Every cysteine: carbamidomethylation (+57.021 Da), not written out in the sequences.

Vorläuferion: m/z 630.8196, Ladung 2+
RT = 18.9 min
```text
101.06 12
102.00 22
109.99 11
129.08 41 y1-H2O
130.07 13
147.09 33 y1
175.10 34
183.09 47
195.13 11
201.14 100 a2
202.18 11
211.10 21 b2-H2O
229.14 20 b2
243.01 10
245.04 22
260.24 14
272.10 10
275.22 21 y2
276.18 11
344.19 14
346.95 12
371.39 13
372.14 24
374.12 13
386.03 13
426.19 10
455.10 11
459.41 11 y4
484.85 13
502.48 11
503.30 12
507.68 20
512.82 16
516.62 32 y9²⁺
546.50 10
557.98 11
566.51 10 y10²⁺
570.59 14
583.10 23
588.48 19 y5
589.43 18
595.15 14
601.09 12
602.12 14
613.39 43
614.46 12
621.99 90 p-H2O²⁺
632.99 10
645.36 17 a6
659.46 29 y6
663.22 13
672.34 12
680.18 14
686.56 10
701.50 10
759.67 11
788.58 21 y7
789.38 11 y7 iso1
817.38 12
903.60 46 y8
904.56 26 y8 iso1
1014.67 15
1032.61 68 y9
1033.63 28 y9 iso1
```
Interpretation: EVEDEAEALKK, 0.99
Mods: none
Calculated mass: 1259.6245 Da
Precursor error: +0.1 ppm
Cleavages seen: 9 of 10
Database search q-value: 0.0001
Measured neutral mass: 1259.625 Da
Stretches of unproven order: A8-L9

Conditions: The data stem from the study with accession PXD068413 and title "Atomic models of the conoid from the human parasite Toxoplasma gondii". Sample source (organism): Toxoplasma gondii. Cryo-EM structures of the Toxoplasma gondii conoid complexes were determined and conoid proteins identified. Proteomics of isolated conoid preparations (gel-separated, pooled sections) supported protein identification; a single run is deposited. Proteins were digested with trypsin. Mass spectrometer: Orbitrap Eclipse. MS2 resolution: low (0.5 m/z tolerance).